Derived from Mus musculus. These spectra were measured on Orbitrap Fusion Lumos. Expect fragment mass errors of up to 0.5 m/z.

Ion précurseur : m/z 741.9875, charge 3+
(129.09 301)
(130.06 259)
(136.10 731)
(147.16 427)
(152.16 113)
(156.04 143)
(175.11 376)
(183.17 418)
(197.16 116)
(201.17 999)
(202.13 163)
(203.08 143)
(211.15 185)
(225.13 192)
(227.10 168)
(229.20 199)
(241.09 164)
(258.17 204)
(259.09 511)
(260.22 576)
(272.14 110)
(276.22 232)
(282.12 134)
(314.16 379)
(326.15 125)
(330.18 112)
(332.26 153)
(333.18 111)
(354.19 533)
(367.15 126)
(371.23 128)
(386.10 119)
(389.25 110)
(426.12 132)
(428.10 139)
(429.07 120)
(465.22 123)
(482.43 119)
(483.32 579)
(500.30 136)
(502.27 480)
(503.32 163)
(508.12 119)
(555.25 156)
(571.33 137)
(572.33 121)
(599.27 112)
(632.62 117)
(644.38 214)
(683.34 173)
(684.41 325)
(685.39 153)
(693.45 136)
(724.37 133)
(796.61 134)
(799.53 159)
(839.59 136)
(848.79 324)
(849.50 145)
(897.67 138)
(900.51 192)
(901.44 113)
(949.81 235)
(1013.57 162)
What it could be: {"EVCVSGGDHTQLTDLS(+79.97)PEEK": "secure"}
Modified residues: phosphorylation on S16
Chemical formula: C88H143N24O39PS
Calculated monoisotopic mass: 2222.9403 Da
Error: +0.2 ppm
Share of listed intensity explained: 38%
Source protein: A-kinase anchor protein 12 (Akap12, Q9WTQ5)
Position in protein: 452-471
Organism: Mus musculus
Residues whose order the peaks leave open: E1-V2, S5-S16, P17-E18
Peak labels: 129.09 y1-18; 147.16 y1; 201.17 a2; 211.15 b2-18; 229.20 b2; 258.17 y2-18; 276.22 y2; 314.16 b3-18; 332.26 b3; 502.27 y4; 503.32 y4 M+1; 571.33 y5-98 or y10-98^2; 684.41 y6-98; 685.39 y6-98 M+1; 799.53 y7-98; 848.79 y16-98^2; 897.67 y16^2; 900.51 y8-98; 901.44 y8-98 M+1; 1013.57 y9-98